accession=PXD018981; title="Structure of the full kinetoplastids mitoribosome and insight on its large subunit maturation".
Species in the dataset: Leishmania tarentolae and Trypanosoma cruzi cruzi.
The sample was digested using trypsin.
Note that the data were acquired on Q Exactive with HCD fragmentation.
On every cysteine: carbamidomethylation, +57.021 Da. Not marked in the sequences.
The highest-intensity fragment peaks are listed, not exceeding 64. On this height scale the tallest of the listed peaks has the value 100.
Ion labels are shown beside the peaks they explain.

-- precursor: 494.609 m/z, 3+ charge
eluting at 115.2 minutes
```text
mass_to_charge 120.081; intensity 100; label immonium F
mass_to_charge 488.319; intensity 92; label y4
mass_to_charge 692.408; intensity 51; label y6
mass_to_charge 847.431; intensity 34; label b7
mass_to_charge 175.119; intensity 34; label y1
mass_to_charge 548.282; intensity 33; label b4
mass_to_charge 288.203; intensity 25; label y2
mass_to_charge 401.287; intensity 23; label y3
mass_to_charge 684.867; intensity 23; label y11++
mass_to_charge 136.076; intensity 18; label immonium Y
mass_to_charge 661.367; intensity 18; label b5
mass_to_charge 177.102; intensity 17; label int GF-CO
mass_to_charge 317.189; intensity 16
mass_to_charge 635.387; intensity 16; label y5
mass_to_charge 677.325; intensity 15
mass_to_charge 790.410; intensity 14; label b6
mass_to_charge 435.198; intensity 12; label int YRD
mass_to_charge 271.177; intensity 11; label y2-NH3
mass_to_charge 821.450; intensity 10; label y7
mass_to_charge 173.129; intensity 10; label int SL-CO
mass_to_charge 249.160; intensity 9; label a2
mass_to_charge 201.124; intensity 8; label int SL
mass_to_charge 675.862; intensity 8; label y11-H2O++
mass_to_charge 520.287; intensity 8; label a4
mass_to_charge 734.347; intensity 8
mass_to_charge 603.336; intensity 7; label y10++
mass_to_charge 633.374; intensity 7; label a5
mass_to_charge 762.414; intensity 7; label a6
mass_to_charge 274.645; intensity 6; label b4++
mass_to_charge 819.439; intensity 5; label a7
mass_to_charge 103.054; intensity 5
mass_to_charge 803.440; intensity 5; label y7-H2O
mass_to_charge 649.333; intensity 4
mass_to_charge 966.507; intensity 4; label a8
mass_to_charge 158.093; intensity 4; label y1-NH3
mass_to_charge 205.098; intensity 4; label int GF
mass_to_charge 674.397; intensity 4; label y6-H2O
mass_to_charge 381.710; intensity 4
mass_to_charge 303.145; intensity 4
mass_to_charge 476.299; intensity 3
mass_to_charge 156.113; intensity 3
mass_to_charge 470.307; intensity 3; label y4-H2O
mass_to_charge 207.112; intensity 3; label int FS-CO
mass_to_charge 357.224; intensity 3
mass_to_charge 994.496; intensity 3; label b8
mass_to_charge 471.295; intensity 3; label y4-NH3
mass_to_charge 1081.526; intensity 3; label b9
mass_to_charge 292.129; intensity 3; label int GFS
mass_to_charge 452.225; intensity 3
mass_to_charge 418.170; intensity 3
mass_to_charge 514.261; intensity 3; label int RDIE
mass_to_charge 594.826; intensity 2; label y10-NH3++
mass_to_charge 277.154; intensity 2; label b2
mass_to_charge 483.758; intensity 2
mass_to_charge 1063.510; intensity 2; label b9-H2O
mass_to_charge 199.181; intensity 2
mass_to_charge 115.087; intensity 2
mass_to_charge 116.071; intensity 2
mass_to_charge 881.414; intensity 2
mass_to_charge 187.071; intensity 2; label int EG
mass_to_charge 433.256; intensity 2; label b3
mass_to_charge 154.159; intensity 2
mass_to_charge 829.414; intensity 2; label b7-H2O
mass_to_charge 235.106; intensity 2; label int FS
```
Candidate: IYRDIEGFSLLR (confidence 0.99)
Formula: C68H108N18O19; Calculated monoisotopic mass: 1480.8038 Da; Share of listed intensity explained: 89%; Cleavages seen: 11 of 11; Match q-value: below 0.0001; Source protein: Uncharacterized protein (LtaPh_2719700, A0A640KKQ5); Order not shown by the fragments: none